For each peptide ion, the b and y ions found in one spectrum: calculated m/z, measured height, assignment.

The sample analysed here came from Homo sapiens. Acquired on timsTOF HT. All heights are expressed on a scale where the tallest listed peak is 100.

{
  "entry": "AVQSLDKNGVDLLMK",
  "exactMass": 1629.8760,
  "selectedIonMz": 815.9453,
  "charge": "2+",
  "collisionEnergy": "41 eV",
  "MZ": [386.203,504.321,856.452,889.481,1127.569,1353.737],
  "ab": [63.8,48.8,67.5,78.8,43.8,100.0],
  "label": ["b(4)","y(4)","b(8)","y(8)","b(11)","b(13)"]
}

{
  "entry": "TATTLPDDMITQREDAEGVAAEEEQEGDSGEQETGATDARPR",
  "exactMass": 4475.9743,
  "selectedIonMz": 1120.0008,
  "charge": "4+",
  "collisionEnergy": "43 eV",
  "MZ": [375.187,488.271,499.310,737.848,880.412,1073.533,1081.465,1094.015,1160.550,1181.505,1217.023],
  "ab": [21.7,67.3,28.7,60.3,16.5,18.3,11.0,20.8,17.7,100.0,24.2],
  "label": ["b(4)","b(5)","y(4)","y(14)^2+","b(16)^2+","y(10)","y(20)^2+","b(21)^2+","b(11)","y(22)^2+","y(23)^2+"]
}

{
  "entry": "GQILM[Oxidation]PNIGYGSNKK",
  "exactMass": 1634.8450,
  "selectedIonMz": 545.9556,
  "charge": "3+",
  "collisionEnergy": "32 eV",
  "MZ": [299.171,412.255,476.283,533.304,539.288,559.291,612.806,696.367,753.389,866.473,980.516,1077.569],
  "ab": [49.1,100.0,37.7,62.3,37.7,52.6,30.9,28.6,69.1,57.1,30.9,33.2],
  "label": ["b(3)","b(4)","y(4)","y(5)","y(10)^2+","b(5)","y(11)^2+","y(6)","y(7)","y(8)","y(9)","y(10)"]
}

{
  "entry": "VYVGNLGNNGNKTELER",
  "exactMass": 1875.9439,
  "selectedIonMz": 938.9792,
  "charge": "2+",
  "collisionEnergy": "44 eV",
  "MZ": [263.139,362.207,546.288,646.356,647.336,889.474,931.463,988.485,1231.603,1331.670,1344.687,1460.713],
  "ab": [67.5,40.4,47.4,80.7,60.5,42.1,82.5,46.5,36.8,25.4,25.4,100.0],
  "label": ["b(2)","b(3)","y(4)","b(6)","y(5)","y(7)","b(9)","b(10)","y(11)","b(13)","y(12)","b(14)"]
}

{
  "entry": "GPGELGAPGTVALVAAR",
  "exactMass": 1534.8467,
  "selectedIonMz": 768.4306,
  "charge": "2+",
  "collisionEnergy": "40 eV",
  "MZ": [212.103,317.193,341.146,416.262,454.230,511.251,529.346,582.288,600.383,679.341,699.451,736.362,800.499,837.410,857.520,954.573,1007.516,1025.610,1082.632,1195.716],
  "ab": [63.4,53.5,51.2,75.6,40.7,68.0,29.1,100.0,45.9,53.5,18.6,29.7,18.6,41.3,20.3,17.4,12.8,32.0,33.7,36.0],
  "label": ["b(3)","y(3)","b(4)","y(4)","b(5)","b(6)","y(5)","b(7)","y(6)","b(8)","y(7)","b(9)","y(8)","b(10)","y(9)","y(10)","b(12)","y(11)","y(12)","y(13)"]
}

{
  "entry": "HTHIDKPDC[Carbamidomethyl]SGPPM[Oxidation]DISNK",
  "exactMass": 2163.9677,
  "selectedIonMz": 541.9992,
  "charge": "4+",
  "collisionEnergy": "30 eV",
  "MZ": [261.156,302.646,348.188,410.697,415.219,459.223,461.272,472.733,489.257,576.299,604.284,611.266,624.775,723.334,732.379,820.387,852.859,1248.543],
  "ab": [48.6,94.4,71.8,68.3,47.2,69.0,75.3,81.0,76.1,26.8,45.1,60.5,72.6,45.1,56.3,33.8,100.0,38.0],
  "label": ["y(2)","b(5)^2+","y(3)","y(7)^2+","b(7)^2+","y(8)^2+","y(4)","b(8)^2+","b(4)","y(5)","b(5)","y(11)^2+","b(11)^2+","y(6)","b(6)","y(7)","b(15)^2+","b(11)"]
}

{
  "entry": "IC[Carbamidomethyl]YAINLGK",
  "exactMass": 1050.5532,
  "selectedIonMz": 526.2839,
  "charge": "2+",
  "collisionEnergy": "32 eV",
  "MZ": [317.218,431.261,544.345,615.382,735.349,778.446,938.476],
  "ab": [100.0,28.0,67.1,34.8,24.2,24.8,62.7],
  "label": ["y(3)","y(4)","y(5)","y(6)","b(6)","y(7)","y(8)"]
}

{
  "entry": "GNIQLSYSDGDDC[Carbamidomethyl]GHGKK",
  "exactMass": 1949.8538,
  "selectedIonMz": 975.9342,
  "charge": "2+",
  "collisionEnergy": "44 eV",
  "MZ": [332.229,526.298,686.340,973.416,1175.475,1425.559,1425.570],
  "ab": [65.7,36.1,44.4,48.1,100.0,38.9,60.2],
  "label": ["y(3)","b(5)","y(6)","y(9)","y(11)","b(13)","y(13)"]
}

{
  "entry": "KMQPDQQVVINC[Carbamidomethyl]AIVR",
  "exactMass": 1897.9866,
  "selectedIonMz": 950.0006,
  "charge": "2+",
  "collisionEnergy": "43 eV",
  "MZ": [388.201,618.339,732.382,944.535,1043.603,1299.720],
  "ab": [100.0,80.3,94.0,29.1,51.3,45.3],
  "label": ["b(3)","y(5)","y(6)","y(8)","y(9)","y(11)"]
}

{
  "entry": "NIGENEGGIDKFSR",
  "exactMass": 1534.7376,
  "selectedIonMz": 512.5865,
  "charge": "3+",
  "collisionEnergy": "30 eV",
  "MZ": [262.151,285.156,409.219,411.727,440.238,504.759,537.314,561.781,626.302,652.341,654.813,765.425,822.447,879.468,1008.511,1122.554],
  "ab": [89.8,81.5,100.0,56.1,65.6,63.7,33.1,81.5,62.4,69.4,29.3,51.0,46.5,29.3,25.5,34.4],
  "label": ["y(2)","b(3)","y(3)","y(7)^2+","y(8)^2+","y(9)^2+","y(4)","y(10)^2+","y(11)^2+","y(5)","y(12)^2+","y(6)","y(7)","y(8)","y(9)","y(10)"]
}

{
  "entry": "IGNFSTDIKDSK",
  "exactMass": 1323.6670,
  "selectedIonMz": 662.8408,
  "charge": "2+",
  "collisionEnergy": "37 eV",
  "MZ": [234.145,285.156,349.172,477.267,519.256,590.351,705.378,735.331,806.425,893.457,1040.526,1091.537,1154.569,1211.590],
  "ab": [74.0,92.0,98.0,86.0,99.0,71.0,77.0,69.0,42.0,100.0,100.0,53.0,45.0,47.0],
  "label": ["y(2)","b(3)","y(3)","y(4)","b(5)","y(5)","y(6)","b(7)","y(7)","y(8)","y(9)","b(10)","y(10)","y(11)"]
}

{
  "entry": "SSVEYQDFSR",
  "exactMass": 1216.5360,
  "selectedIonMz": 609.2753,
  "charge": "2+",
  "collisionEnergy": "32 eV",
  "MZ": [274.140,524.246,566.246,944.411,956.400,1043.432,1043.479,1130.511],
  "ab": [2.3,4.8,2.3,100.0,2.6,4.1,11.3,2.8],
  "label": ["b(3)","y(4)","b(5)","y(7)","b(8)","b(9)","y(8)","y(9)"]
}

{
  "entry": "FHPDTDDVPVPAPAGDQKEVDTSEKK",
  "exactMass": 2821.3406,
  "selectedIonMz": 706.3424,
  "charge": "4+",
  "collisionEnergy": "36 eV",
  "MZ": [275.208,285.135,357.148,404.250,414.662,512.722,592.330,682.339,707.357,713.289,717.857,766.384,801.902,806.425,828.316,850.429,899.963,927.384,935.468,948.489,1024.437,1063.563,1113.050,1123.505,1191.622,1363.670],
  "ab": [23.3,9.7,26.0,34.6,31.0,22.2,56.2,32.4,57.9,15.2,16.6,81.7,19.4,14.7,12.2,58.7,21.6,100.0,13.6,17.7,13.9,12.5,23.3,10.2,8.0,10.5],
  "label": ["y(2)","b(2)","b(6)^2+","y(3)","b(7)^2+","b(9)^2+","y(5)","y(12)^2+","y(6)","b(6)","y(13)^2+","y(14)^2+","y(15)^2+","y(7)","b(7)","y(16)^2+","y(17)^2+","b(8)","y(8)","y(18)^2+","b(9)","y(9)","y(21)^2+","b(10)","y(10)","y(12)"]
}

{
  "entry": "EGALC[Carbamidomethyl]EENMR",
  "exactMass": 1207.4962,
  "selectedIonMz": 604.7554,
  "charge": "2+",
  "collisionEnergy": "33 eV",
  "MZ": [258.108,306.159,371.193,420.202,531.223,549.245,660.266,678.288,838.318,951.402,1022.439,1079.461],
  "ab": [38.9,25.0,22.9,18.0,31.6,50.0,14.8,100.0,85.6,25.4,49.2,18.4],
  "label": ["b(3)","y(2)","b(4)","y(3)","b(5)","y(4)","b(6)","y(5)","y(6)","y(7)","y(8)","y(9)"]
}